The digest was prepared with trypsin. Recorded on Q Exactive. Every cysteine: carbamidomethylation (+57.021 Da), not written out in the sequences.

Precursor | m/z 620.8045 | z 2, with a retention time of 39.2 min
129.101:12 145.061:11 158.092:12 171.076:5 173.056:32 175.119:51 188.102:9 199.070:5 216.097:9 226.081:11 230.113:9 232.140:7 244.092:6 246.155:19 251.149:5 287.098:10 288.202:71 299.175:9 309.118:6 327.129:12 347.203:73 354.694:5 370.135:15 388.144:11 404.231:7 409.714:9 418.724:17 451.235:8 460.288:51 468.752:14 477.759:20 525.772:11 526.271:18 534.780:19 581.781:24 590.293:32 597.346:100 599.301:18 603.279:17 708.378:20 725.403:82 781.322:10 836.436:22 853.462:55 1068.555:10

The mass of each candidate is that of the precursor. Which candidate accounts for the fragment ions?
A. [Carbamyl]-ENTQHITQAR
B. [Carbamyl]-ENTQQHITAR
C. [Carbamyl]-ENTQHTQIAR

Best fit: B
b and y ions matched: 10 for A, 15 for B and 10 for C.

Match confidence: 90%
Peak labels: 145.06 (a(1)), 158.09 (y(1)-NH3), 173.06 (b(1)), 175.12 (y(1)), 188.10 (internal NT-CO), 216.10 (internal NT), 230.11 (internal TQ), 246.16 (y(2)), 251.15 (internal HI), 287.10 (b(2)), 299.18 (y(5) 2+), 347.20 (y(3)), 354.69 (y(6)-NH3 2+), 370.14 (b(3)-H2O), 388.14 (b(3)), 418.72 (y(7)-NH3 2+), 460.29 (y(4)), 468.75 (y(8)-H2O 2+), 477.76 (y(8) 2+), 525.77 (y(9)-H2O 2+), 526.27 (y(9)-NH3 2+), 534.78 (y(9) 2+), 597.35 (y(5)), 708.38 (y(6)-NH3), 725.40 (y(6)), 781.32 (b(6)), 836.44 (y(7)-NH3), 853.46 (y(7)), 1068.56 (y(9))